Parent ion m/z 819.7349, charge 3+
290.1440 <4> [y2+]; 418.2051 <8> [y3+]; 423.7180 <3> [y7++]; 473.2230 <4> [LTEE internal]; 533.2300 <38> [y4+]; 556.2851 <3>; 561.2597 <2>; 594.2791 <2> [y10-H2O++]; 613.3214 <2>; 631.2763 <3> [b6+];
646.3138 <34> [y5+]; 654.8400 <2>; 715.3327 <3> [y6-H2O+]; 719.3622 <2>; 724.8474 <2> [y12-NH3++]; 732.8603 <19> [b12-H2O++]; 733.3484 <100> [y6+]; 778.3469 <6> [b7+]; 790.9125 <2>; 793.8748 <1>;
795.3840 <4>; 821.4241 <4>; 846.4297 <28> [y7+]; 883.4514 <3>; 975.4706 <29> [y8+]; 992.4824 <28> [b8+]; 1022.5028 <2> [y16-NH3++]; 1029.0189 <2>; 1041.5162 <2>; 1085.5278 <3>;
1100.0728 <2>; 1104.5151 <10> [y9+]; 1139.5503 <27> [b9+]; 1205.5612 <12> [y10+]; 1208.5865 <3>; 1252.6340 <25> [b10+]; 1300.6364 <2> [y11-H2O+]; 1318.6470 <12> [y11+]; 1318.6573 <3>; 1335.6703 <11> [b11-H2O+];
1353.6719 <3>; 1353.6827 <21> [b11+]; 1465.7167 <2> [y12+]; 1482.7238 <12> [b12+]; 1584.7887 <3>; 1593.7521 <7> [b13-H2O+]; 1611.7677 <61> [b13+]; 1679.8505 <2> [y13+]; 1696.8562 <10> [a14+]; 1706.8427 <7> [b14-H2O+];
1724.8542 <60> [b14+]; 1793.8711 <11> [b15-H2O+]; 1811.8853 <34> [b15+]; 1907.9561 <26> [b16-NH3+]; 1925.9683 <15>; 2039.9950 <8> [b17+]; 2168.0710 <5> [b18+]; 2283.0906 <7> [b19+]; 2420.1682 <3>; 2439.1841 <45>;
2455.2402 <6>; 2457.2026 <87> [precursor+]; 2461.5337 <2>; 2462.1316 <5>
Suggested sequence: THSASFFK(hib)FLTEELSLDQDR
How sure: very likely, 90%
Formula: C110H165N27O37; Monoisotopic mass: 2456.1860 Da; Precursor error: -1.3 ppm; Cleavages seen: 14 of 19; Precursor neutral mass: 2456.183 Da; Order not fixed by the main ion series: T1-F6

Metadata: The sample is from Mus musculus. enzyme=trypsin. Measured on timsTOF Pro. Note that fragments of known charge are reported as if singly charged.